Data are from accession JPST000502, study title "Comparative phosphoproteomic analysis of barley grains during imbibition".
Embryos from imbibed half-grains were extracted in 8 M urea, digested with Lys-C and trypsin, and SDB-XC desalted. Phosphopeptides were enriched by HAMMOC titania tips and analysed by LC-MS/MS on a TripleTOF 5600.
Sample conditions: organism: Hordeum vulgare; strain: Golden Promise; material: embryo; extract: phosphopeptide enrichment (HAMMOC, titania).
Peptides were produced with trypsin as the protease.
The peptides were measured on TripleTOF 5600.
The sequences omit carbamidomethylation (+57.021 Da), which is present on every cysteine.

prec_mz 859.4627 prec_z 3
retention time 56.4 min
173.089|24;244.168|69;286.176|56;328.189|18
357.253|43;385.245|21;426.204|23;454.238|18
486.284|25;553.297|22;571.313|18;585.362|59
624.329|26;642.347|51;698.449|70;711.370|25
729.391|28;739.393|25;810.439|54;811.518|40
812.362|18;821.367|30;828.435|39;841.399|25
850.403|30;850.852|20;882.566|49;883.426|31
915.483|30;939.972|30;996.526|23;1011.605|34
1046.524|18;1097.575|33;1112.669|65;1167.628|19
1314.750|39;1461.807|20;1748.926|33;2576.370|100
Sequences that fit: {"TALVDAASVSSLM[Oxidation]TTTEAIIVEIPK": "almost certain, 99%"}
Modified residues: oxidation on M13; Elemental formula: C112H194N26O40S; Calculated monoisotopic mass: 2575.3666 Da; Error: -0.1 ppm; Intensity explained: 78%; Bond coverage: 19 of 24; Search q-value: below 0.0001; Precursor neutral mass: 2575.366 Da; Residues whose order the peaks leave open: T1-A2, D5-A6, S11-L12, P24-K25
Fragment annotation: b2+ at 173.089; y2+ at 244.168; b3+ at 286.176; int LVD at 328.189; y3+ at 357.253; b4+ at 385.245; y4+ at 486.284; b6-H2O+ at 553.297; b6+ at 571.313; y5+ at 585.362; b7-H2O+ at 624.329; b7+ at 642.347; y6+ at 698.449; b8-H2O+ at 711.370; b8+ at 729.391; b9-H2O+ at 810.439; y7+ at 811.518; b9+ at 828.435; y8+ at 882.566; b10+ at 915.483; y9+ at 1011.605; b12-H2O+ at 1097.575; y10+ at 1112.669; y12+ at 1314.750; y13+ at 1461.807; y16+ at 1748.926; parent+ at 2576.370